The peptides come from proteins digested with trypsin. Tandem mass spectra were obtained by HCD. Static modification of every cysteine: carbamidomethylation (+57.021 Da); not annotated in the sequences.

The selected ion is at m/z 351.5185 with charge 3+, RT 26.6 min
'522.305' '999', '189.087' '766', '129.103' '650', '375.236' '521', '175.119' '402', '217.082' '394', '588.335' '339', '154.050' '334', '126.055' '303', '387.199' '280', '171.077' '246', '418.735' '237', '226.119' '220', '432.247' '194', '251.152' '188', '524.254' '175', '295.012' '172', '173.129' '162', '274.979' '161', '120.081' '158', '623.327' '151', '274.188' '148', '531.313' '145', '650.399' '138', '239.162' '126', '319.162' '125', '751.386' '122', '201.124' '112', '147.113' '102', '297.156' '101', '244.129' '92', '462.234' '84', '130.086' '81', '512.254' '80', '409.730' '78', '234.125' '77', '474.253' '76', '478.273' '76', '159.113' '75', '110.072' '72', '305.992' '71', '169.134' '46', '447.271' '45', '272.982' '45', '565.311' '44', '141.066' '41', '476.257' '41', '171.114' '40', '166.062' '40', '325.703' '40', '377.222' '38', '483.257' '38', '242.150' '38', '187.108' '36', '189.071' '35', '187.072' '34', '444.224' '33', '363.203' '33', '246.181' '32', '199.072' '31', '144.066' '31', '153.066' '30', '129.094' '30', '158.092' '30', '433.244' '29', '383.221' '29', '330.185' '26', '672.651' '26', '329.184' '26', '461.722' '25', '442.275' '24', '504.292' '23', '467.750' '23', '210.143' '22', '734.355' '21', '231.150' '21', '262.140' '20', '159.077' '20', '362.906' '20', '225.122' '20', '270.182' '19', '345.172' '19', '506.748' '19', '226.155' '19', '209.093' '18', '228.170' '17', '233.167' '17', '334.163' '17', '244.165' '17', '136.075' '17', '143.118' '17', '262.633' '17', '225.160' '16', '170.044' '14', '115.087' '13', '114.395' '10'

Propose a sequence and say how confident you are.
SEADKFTVR (very high)

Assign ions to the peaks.
120.081,immonium F
158.092,y1-NH3
175.119,y1
189.087,a2
199.072,b2-H2O
217.082,b2
274.188,y2
325.703,y5++
375.236,y3
377.222,int KFT
383.221,y6++
409.730,y7-H2O++
418.735,y7++
462.234,int ADKF
474.253,y8-H2O++
483.257,y8++
504.292,y4-H2O
522.305,y4
650.399,y5

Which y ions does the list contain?
y1, y2, y3, y4, y5, y6, y7 and y8.